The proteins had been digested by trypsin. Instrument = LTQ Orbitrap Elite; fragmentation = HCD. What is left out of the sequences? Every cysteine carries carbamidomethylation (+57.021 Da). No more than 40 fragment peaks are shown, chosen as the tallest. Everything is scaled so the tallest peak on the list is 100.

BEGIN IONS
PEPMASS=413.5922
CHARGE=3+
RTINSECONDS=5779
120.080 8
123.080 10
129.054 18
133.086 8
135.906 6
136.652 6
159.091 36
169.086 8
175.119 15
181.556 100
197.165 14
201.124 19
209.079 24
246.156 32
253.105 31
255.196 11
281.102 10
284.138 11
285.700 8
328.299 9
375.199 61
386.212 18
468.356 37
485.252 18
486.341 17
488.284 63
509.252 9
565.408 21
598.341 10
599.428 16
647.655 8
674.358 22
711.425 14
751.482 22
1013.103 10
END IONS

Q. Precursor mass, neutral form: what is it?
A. That works out to 1237.755 Da: (m/z − 1.00728) × 3.

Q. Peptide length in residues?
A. 10 residues in total.

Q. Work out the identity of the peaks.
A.
m/z 175.119: y1 +R
m/z 246.156: y2 +A
m/z 375.199: y3 +E
m/z 488.284: y4 +L
m/z 674.358: y5 +W
m/z 386.212: y6++ +P
m/z 468.356: b4
m/z 565.408: b5 +P
m/z 751.482: b6 +W
m/z 284.138: internal PW
m/z 159.091: imm(W)

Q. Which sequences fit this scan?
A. KLLLPWLEAR
Chance of being right: 0.99

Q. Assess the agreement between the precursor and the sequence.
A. Theoretical m/z 413.5922; mass error +0.1 ppm.

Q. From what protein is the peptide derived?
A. Clathrin heavy chain 1 (Cltc, Q68FD5), residues 856 to 865 (not unique: other genes encoding it, 1).

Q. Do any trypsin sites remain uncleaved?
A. 1, namely after K1.